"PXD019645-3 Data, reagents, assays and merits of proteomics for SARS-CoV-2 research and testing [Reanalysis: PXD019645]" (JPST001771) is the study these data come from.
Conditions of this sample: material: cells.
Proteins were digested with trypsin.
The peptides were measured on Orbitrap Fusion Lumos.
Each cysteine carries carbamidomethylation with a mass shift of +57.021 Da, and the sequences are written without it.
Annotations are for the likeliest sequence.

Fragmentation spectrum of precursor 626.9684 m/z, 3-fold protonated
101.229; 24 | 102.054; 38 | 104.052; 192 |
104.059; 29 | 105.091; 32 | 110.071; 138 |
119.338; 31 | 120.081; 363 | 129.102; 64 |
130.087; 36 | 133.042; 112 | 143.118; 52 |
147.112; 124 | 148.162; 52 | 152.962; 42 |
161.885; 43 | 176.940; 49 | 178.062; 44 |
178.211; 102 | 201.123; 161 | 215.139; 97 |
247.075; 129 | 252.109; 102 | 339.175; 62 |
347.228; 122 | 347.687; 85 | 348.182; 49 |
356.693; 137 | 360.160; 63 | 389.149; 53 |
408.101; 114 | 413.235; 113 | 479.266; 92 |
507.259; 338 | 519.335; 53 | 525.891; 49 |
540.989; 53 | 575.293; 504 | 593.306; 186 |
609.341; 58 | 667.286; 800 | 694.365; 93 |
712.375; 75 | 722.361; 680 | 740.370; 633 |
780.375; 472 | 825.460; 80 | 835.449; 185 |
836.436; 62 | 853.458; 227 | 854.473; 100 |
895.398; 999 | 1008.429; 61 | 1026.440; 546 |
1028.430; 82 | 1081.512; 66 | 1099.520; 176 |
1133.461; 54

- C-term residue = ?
  Lysine [K].

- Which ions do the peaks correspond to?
  147.112 -> y1 +K | 347.228 -> y3 +SL | 507.259 -> y4 +C | 667.286 -> y5 +C | 780.375 -> y6 +L | 895.398 -> y7 +D | 1026.440 -> y8 +M | 479.266 -> b4 | 593.306 -> b5 +N | 740.370 -> b6 +F | 853.458 -> b7 +L | 1099.520 -> b9 +MD | 129.102 -> y1-H2O | 130.087 -> y1-NH3 | 1008.429 -> y8-H2O | 575.293 -> b5-H2O | 722.361 -> b6-H2O | 835.449 -> b7-H2O | 836.436 -> b7-NH3 | 1081.512 -> b9-H2O | 102.054 -> a1 | 215.139 -> a2 | 712.375 -> a6 | 825.460 -> a7 | 201.123 -> SL internal | 247.075 -> MD internal | 252.109 -> HN internal | 360.160 -> LMD internal | 389.149 -> DLC internal | 408.101 -> CCS internal | 104.052 -> M immonium | 110.071 -> H immonium | 120.081 -> F immonium | 133.042 -> C(cam) immonium

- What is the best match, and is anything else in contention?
  ELVHNFLMDLCCSLK (99%)